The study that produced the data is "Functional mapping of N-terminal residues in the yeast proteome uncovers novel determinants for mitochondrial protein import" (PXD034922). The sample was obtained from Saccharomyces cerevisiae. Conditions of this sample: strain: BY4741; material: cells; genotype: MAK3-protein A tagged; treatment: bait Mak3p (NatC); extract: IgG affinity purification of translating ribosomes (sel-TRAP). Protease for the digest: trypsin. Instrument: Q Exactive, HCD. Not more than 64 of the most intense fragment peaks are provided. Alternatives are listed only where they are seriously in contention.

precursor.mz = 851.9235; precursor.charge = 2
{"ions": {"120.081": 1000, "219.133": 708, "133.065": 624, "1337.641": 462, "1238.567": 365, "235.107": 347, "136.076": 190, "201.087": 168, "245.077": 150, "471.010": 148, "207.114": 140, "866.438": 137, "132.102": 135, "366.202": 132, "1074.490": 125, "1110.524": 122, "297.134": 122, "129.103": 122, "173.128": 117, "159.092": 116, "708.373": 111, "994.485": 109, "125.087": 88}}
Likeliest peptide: KAMYTLSAQDEVFSL
Match confidence: firm
Modifications: none
Theoretical neutral mass: 1701.8284 Da
Precursor mass error: +2.4 ppm
Share of listed intensity explained: 69%
Cleavages seen: 7 of 14
From protein: Small ribosomal subunit protein RACK1 (ASC1, P38011)
Protein positions: 229-243
Precursor neutral mass: 1701.832 Da
Termini: one end was not made by the enzyme
Ions assigned: 120.081 [F immonium], 219.133 [y2], 1337.641 [b12], 1238.567 [b11], 235.107 [internal-FS], 136.076 [Y immonium], 245.077 [internal-DE], 207.114 [internal-FS-CO], 866.438 [b8], 132.102 [y1], 366.202 [y3], 708.373 [b6], 994.485 [b9]